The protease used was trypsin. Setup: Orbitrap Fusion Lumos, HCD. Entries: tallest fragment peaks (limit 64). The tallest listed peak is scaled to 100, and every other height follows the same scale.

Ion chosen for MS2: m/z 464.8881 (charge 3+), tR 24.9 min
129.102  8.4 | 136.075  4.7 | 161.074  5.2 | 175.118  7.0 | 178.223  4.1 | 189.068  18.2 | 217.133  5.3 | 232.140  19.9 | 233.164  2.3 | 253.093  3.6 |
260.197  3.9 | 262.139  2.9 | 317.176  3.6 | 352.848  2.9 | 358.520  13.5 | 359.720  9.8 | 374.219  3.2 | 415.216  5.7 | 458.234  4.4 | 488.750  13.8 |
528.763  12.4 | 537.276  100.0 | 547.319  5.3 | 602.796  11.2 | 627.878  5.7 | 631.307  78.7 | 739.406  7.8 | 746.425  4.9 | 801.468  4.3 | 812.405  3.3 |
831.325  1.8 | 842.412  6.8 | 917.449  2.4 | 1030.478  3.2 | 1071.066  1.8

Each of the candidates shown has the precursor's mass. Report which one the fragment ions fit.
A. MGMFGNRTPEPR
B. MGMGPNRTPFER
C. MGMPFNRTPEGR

MGMPFNRTPEGR (C). Series b and y, matched ions: 5 for A, 5 for B and 9 for C.

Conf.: confident, 99%
Assignments: 537.276 y9^2 | 631.307 y11^2 | 232.140 y2 | 189.068 b2 | 488.750 y8^2 | 358.520 y9^3 | 528.763 y9-NH3^2 | 602.796 y10^2 | 175.118 y1 | 415.216 y7^2 | 161.074 a2 | 458.234 y4 | 812.405 y7-NH3